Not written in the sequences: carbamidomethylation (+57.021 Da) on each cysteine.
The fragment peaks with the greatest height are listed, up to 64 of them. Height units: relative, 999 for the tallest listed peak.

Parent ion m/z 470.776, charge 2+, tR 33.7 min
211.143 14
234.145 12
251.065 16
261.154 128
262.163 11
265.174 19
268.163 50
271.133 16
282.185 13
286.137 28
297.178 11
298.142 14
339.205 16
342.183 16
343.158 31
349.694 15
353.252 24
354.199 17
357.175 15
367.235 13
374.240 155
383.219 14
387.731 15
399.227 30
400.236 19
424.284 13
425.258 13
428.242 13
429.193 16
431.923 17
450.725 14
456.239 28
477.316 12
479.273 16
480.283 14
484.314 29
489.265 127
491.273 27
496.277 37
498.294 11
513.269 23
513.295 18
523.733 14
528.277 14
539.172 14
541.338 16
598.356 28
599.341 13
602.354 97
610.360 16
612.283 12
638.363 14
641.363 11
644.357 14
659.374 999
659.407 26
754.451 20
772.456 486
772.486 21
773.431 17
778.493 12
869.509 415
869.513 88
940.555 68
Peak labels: y(3) +GGK 261.154, y(4) +L 374.240, y(5) +D 489.265, y(6) +L 602.354, y(7) +G 659.374, y(8) +I 772.456, y(9) +P 869.509, b(3) +API 282.185, b(4) +G 339.205, y(7)-H2O 641.363, y(8)-H2O 754.451, int(PI) 211.143, int(PIG) 268.163, int(IGLD) 399.227, int(PIGLD) 496.277
Ranking: {"APIGLDLGGK": "99%"}
PTMs: none; Chemical formula: C42H73N11O13; Theoretical neutral mass: 939.5389 Da; Share of listed intensity explained: 73%; Bonds covered: 7 of 9; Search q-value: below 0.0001; Protein match: Xanthine and CO dehydrogenases maturation factor, XdhC/CoxF family (CCNA_03692, A0A0H3CE19); Residues: 321-330; Species: Caulobacter vibrioides; Residues whose order the peaks leave open: G8-K10

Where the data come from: The sample is from Caulobacter vibrioides NA1000. Sample conditions: strain: NA1000; material: whole cells. For digestion, trypsin was used. The mass spectrometer was timsTOF Pro.